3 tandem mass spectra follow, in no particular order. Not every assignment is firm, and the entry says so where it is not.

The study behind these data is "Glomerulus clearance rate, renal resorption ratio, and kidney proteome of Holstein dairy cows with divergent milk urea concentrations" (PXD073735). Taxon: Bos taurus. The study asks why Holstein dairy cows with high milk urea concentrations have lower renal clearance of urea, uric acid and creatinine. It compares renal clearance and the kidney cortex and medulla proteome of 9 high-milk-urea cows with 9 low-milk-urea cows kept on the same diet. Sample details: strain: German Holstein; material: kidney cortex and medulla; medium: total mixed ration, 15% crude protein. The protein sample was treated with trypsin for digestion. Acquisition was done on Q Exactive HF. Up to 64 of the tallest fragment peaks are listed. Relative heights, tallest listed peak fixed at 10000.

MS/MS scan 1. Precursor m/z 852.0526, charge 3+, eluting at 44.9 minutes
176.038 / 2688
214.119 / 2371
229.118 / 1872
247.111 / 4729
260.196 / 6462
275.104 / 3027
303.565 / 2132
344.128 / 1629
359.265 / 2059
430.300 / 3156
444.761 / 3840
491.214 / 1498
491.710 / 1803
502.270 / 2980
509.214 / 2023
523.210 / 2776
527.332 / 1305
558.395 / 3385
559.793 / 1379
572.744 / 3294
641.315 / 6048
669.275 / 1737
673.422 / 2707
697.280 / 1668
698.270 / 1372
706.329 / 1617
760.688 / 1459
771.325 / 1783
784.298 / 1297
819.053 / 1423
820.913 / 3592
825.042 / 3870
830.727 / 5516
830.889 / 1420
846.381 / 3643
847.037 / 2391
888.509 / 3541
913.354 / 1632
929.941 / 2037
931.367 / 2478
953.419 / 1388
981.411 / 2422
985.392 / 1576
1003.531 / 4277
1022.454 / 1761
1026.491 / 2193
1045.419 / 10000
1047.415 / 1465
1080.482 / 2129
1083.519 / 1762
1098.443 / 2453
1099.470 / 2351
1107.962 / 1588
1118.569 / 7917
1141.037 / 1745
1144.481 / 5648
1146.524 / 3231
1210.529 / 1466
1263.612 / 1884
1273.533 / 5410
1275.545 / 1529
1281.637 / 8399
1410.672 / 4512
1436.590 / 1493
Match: (fo)-M(ox)VNNGHSFNVEYDDSQDKAVLK (unlikely); alternatively M(ox)VNNGHS(fo)FNVEYDDSQDKAVLK (unlikely)
Assigned peaks under the best match: 260.196 -> y2 +LK; 359.265 -> y3 +V; 430.300 -> y4 +A; 558.395 -> y5 +K; 673.422 -> y6 +D; 888.509 -> y8 +SQ; 444.761 -> y8++; 1003.531 -> y9 +D; 502.270 -> y9++; 1118.569 -> y10 +D; 559.793 -> y10++; 1281.637 -> y11 +Y; 641.315 -> y11++; 1410.672 -> y12 +E; 1026.491 -> y18++; 1083.519 -> y19++ +N; 760.688 -> y20+++ +N; 176.038 -> b1 +(fo)-M(ox); 275.104 -> b2 +V; 697.280 -> b6; 784.298 -> b7 +S; 931.367 -> b8 +F; 1045.419 -> b9 +N; 523.210 -> b9++; 1144.481 -> b10 +V; 572.744 -> b10++; 1273.533 -> b11 +E; 1436.590 -> b12 +Y; 1098.443 -> b19++; 1263.612 -> y11-H2O; 913.354 -> b8-H2O; 981.411 -> b9-CH4SO; 1080.482 -> b10-CH4SO; 247.111 -> a2; 669.275 -> a6; 846.381 -> parent-NH3+++; 214.119 -> internal VN; 229.118 -> internal VE

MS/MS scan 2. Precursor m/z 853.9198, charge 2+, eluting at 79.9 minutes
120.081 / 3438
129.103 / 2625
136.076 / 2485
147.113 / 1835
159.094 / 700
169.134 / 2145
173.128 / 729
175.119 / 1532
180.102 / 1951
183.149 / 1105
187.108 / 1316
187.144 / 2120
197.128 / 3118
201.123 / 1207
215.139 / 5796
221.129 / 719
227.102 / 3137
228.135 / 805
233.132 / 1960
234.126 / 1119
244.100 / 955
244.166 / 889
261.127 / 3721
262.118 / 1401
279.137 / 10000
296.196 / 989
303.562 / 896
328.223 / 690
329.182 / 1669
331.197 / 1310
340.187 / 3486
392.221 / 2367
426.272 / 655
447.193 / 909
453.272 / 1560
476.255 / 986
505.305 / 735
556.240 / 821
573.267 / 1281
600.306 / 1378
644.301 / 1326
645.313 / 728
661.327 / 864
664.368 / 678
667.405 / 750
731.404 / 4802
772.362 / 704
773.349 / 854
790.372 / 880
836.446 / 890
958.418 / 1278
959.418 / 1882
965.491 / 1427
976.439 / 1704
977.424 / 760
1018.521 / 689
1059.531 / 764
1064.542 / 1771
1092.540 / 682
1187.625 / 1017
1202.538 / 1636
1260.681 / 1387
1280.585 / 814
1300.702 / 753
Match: TLNFNAEGEPELLM(ox)L (confident)
Elemental formula: C75H119N17O26S
Calculated mass: 1705.8233 Da
Error: +1.0 ppm
Matched intensity: 62%
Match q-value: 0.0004
Protein: Carbonic anhydrase 2 (CA2, P00921)
Order not fixed by the main ion series: T1-L2, N5-A6, G8-E9, P10-E11, M14-L15
Assigned peaks: 279.137 -> y2 +M(ox)L; 392.221 -> y3 +L; 505.305 -> y4 +L; 731.404 -> y6 +PE; 215.139 -> b2 +TL; 329.182 -> b3 +N; 476.255 -> b4 +F; 661.327 -> b6 +NA; 790.372 -> b7 +E; 976.439 -> b9 +GE; 1202.538 -> b11 +PE; 261.127 -> y2-H2O; 328.223 -> y3-CH4SO; 667.405 -> y6-CH4SO; 197.128 -> b2-H2O; 573.267 -> b5-NH3; 644.301 -> b6-NH3; 772.362 -> b7-H2O; 773.349 -> b7-NH3; 958.418 -> b9-H2O; 959.418 -> b9-NH3; 187.144 -> a2; 227.102 -> internal EP; 228.135 -> internal LN; 234.126 -> internal NF-CO; 262.118 -> internal NF; 340.187 -> internal PEL; 453.272 -> internal PELL; 600.306 -> internal PELLM(ox); 120.081 -> F immonium

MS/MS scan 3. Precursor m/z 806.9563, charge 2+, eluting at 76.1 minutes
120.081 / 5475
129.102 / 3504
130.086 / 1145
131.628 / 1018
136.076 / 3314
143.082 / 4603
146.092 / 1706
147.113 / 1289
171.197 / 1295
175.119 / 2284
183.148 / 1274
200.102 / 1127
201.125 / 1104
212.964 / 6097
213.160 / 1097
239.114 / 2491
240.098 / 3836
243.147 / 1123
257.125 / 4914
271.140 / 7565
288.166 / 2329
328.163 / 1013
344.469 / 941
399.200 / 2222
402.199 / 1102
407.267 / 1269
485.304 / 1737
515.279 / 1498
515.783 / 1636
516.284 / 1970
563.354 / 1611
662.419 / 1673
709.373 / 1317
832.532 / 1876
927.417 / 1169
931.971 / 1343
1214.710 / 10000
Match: AAQQPDGLAVVGVFLK (confident)
Elemental formula: C74H121N19O21
Calculated mass: 1611.8984 Da
Error: -0.2 ppm
Matched intensity: 55%
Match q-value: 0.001
Protein: Carbonic anhydrase 2 (CA2, P00921)
Order not fixed by the main ion series: P5-L8, A9-V10, G12-V13, F14-L15
Assigned peaks: 147.113 -> y1 +K; 407.267 -> y3 +FL; 563.354 -> y5 +GV; 662.419 -> y6 +V; 832.532 -> y8 +AV; 1214.710 -> y12; 143.082 -> b2 +AA; 271.140 -> b3 +Q; 399.200 -> b4 +Q; 129.102 -> y1-H2O; 130.086 -> y1-NH3; 243.147 -> a3; 200.102 -> internal AQ; 257.125 -> internal QQ; 328.163 -> internal AQQ; 120.081 -> F immonium